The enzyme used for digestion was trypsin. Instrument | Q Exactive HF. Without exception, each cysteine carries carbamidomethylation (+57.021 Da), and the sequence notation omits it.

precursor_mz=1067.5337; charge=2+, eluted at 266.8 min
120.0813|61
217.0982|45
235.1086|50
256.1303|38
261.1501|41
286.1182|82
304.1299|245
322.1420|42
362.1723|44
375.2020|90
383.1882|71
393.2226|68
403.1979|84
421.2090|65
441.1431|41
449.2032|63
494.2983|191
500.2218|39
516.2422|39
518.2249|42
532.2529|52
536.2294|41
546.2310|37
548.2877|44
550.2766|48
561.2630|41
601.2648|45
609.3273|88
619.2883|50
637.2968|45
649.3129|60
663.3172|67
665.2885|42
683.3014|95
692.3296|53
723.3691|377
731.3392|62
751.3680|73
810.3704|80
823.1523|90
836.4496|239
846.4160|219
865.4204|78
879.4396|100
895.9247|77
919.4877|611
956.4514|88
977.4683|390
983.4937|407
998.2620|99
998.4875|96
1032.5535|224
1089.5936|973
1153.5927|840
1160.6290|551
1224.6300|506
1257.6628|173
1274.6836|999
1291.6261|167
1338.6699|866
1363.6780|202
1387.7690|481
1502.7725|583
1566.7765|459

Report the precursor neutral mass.
Using (m/z − 1.00728) × 2, the mass is 2133.053 Da.

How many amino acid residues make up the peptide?
A total of 19 residues.

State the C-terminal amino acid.
K, lysine.

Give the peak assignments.
  1274.6836 y12-CH4SO
  1089.5936 y10-CH4SO
  1338.6699 y12
  1153.5927 y10
  919.4877 y8-CH4SO
  1160.6290 y11-CH4SO
  1224.6300 y11
  1387.7690 y13-CH4SO
  1566.7765 y14
  983.4937 y8
  723.3691 y6
  304.1299 b3-H2O
  836.4496 y7
  494.2983 y4
  683.3014 b6
  609.3273 y5
  403.1979 b4-H2O
  421.2090 b4
  449.2032 int(SVFD)
  120.0813 imm(F)
  235.1086 b2
  550.2766 b5-H2O
  217.0982 b2-H2O
  362.1723 int(VFD)
  665.2885 b6-H2O
  322.1420 b3

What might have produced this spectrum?
FSSVFDINAGIM(ox)LNDTFVK
Probability: 99%
Other candidates: none close

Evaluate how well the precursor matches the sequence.
Referenced to the computed m/z of 1067.5299, the error is +3.6 ppm.

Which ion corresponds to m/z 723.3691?
The ion at m/z 723.3691 is y6, corresponding to the last 6 residues (NDTFVK), charge 1+.

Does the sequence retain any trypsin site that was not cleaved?
Count: 0.

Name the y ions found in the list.
y4, y5, y6, y7, y8, y10, y11, y12 and y14.